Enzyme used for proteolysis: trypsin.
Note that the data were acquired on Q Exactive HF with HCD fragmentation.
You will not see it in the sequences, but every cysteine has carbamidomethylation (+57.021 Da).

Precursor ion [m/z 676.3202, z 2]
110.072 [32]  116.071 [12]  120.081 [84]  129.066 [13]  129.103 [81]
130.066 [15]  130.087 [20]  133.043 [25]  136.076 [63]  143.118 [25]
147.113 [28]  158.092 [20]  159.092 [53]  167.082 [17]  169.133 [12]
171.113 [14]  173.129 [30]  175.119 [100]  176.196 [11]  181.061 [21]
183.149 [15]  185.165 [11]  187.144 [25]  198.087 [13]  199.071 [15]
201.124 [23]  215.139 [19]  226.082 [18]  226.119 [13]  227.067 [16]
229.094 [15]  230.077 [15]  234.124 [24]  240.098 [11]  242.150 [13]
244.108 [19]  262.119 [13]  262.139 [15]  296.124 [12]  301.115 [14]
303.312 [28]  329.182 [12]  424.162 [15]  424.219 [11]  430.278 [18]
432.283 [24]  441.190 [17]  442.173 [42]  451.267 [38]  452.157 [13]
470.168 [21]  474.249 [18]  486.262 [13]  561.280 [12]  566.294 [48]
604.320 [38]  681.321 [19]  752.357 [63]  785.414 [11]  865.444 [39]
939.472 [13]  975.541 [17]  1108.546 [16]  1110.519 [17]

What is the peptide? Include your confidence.
QDGWIADDYLR (prob. 0.99)

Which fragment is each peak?
y1 = 175.119, y3 = 451.267, y4 = 566.294, y5 = 681.321, y6 = 752.357, y7 = 865.444, y9 = 1108.546, b3 = 301.115, y1-NH3 = 158.092, y7-H2O 2+ = 424.219, b2-H2O = 226.082, b2-NH3 = 227.067, b4-NH3 = 470.168, Y immonium = 136.076, W immonium = 159.092

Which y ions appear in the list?
y1, y3, y4, y5, y6, y7 and y9.

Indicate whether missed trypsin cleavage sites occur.
No.

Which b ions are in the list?
b3.

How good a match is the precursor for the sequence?
m/z (calc) = 676.3175; error = +4.0 ppm.